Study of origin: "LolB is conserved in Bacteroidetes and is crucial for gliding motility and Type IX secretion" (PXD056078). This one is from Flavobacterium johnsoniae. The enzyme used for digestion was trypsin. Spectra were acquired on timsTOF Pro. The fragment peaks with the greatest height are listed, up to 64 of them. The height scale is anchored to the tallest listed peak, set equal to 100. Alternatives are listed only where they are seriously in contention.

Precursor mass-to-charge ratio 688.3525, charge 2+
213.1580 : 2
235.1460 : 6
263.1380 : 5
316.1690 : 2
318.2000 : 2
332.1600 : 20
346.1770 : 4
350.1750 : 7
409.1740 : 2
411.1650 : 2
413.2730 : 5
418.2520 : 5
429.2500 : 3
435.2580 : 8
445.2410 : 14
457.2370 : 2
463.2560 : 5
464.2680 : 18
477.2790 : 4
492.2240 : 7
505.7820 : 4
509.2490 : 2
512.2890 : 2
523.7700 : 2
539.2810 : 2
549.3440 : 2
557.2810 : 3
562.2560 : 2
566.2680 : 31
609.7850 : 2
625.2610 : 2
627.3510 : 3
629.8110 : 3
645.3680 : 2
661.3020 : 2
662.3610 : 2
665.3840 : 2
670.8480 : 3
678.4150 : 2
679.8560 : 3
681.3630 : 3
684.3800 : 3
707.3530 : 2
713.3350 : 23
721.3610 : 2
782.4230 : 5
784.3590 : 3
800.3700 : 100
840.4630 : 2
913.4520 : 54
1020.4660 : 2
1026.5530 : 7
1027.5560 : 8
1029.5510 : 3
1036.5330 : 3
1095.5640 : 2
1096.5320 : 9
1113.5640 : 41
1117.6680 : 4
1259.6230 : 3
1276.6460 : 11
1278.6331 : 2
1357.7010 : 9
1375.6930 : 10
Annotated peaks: {"346.1770": "y3", "1113.5640": "y9", "557.2810": "y9^2+", "263.1380": "b2", "477.2790": "b4", "492.2240": "y8-NH3^2+", "1095.5640": "y9-H2O", "1096.5320": "y9-NH3", "721.3610": "b6-H2O", "235.1460": "a2", "1375.6930": "precursor"}
First choice: YVITDFYKNGR
Certainty: likely, 75%